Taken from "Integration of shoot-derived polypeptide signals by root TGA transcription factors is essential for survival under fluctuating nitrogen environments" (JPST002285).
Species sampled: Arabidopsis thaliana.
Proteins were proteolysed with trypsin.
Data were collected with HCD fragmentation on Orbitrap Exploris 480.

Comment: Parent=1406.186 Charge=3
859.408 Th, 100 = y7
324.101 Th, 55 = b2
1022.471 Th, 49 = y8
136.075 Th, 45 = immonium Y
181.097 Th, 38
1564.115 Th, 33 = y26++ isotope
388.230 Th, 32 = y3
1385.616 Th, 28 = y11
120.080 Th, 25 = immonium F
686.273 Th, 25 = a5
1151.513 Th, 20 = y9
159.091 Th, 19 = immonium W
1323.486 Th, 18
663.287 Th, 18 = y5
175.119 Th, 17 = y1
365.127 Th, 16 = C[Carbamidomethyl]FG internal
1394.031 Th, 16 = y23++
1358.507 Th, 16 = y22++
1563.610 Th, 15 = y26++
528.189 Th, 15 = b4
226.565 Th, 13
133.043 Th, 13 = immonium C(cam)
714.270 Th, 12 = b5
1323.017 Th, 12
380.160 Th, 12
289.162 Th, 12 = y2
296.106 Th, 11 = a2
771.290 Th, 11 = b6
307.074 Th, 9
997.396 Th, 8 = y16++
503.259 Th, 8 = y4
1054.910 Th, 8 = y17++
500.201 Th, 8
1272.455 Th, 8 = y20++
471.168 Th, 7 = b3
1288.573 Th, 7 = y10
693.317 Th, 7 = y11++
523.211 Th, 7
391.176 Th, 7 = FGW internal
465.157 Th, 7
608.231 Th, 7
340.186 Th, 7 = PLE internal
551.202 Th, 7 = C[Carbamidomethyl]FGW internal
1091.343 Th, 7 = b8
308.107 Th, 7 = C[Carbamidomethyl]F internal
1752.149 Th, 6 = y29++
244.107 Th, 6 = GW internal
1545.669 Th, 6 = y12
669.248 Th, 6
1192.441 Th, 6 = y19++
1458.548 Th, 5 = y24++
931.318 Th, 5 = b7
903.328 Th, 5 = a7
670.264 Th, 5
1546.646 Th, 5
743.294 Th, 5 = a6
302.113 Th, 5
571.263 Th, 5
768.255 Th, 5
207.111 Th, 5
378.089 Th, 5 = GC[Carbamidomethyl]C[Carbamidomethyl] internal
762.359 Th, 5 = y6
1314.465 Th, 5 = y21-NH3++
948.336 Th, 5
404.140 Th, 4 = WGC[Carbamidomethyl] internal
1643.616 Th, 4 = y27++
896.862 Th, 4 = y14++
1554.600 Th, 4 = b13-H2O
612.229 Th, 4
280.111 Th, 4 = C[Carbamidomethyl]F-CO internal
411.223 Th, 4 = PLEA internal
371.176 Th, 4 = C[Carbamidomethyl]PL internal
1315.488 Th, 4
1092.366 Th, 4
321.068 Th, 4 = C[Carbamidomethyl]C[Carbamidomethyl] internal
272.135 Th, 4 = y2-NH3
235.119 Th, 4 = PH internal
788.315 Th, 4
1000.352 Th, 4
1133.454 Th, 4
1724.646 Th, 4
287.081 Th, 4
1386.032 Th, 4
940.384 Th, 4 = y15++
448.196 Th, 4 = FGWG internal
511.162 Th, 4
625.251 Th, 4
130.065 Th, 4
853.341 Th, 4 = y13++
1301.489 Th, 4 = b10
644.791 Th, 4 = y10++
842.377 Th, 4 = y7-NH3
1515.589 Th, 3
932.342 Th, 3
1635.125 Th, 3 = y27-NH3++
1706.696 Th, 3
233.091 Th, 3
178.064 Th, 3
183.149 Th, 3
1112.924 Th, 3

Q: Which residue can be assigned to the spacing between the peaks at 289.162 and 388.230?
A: A gap of 99.068 fits valine (V), residue mass 99.068.

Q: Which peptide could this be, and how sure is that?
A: YC[Carbamidomethyl]FGWGC[Carbamidomethyl]C[Carbamidomethyl]PLEAATC[Carbamidomethyl]C[Carbamidomethyl]DDNSSC[Carbamidomethyl]C[Carbamidomethyl]PHEYPVC[Carbamidomethyl]DVNR - 0.99

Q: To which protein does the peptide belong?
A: Probable cysteine protease RD21B (RD21B, Q9FMH8), residues 397 to 430 (other genes whose proteins hold it: 2).